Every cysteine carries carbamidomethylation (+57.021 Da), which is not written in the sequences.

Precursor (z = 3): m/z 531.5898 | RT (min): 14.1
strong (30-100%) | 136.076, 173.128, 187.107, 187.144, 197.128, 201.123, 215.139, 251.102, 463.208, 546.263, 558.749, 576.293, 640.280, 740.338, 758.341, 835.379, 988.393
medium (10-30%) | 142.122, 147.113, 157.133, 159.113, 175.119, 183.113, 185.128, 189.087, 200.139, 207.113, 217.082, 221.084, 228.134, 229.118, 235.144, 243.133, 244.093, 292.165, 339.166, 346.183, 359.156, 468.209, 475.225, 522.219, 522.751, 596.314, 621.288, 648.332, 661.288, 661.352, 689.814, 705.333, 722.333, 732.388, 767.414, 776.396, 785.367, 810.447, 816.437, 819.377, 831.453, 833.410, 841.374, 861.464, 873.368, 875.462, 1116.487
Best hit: ITVYKDDPDAENGR
Probability: 99%
Mods: none
Calculated mass: 1591.7478 Da
Error: -0.2 ppm
Explained intensity: 53%
Bonds covered: 12 of 13
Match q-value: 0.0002
Neutral mass: 1591.748 Da
Residues the ladder does not order: N12-G13
Interpreted peaks: Y immonium (136.076) | internal-TV-CO (173.128) | y1 (175.119) | internal-TV-H2O (183.113) | a2 (187.144) | b2-H2O (197.128) | internal-TV (201.123) | b2 (215.139) | internal-EN (244.093) | internal-YK (292.165) | y3 (346.183) | internal-KDD (359.156) | y4 (475.225) | internal-YKDD (522.219) | y5 (546.263) | y10^2+ (558.749) | y11^2+ (640.280) | y6 (661.288) | y12^2+ (689.814) | y13^2+ (740.338) | y7 (758.341) | y8 (873.368) | y9 (988.393) | y10 (1116.487)

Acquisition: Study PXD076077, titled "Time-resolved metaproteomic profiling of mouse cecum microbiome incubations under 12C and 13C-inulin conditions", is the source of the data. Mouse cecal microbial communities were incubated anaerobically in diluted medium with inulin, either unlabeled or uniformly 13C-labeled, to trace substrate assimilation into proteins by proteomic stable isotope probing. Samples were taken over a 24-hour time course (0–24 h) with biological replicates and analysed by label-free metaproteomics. Protease for the digest: trypsin. Measured on Orbitrap Fusion (HCD).